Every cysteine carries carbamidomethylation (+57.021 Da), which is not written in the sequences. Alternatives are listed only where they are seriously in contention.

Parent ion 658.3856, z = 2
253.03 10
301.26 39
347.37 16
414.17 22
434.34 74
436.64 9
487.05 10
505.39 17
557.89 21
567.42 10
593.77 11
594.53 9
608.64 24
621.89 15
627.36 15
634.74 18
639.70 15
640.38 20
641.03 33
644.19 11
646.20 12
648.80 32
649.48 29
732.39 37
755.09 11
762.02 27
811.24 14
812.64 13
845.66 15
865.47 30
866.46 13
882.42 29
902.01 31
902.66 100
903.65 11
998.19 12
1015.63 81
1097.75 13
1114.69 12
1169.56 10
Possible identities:
1. NSVLGLNLASLSK, 99%
Elemental formula: C57H102N16O19; Monoisotopic mass: 1314.7507 Da; Mass error: +4.5 ppm; Intensity explained: 62%; Taxon: Trypanosoma brucei; Precursor neutral mass: 1314.757 Da; Order not fixed by the main ion series: N1-S2, N7-L8, L11-S12
Fragment matches: 301.26 b(3) | 347.37 y(3) | 414.17 b(4) | 434.34 y(4) | 505.39 y(5) | 557.89 y(11)^2+ | 567.42 b(6)-NH3 | 649.48 precursor-H2O^2+ | 732.39 y(7) | 845.66 y(8) | 865.47 b(9)-NH3 | 866.46 b(9)-NH3 iso1 | 882.42 b(9) | 902.66 y(9) | 903.65 y(9) iso1 | 1015.63 y(10) | 1097.75 y(11)-NH3 | 1114.69 y(11) | 1169.56 b(12)

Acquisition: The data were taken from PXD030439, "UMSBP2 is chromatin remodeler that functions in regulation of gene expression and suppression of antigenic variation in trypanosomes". The sample originates from Trypanosoma brucei. Sample conditions: material: cell lysate; treatment: affinity pull-down with TbUMSBP2 bait; extract: high-salt eluate, SDS-PAGE gel band, tryptic digest. Digested with trypsin. The peptide ions were fragmented by CID; the mass spectrometer was LTQ Orbitrap. MS2 resolution: low (0.5 m/z tolerance).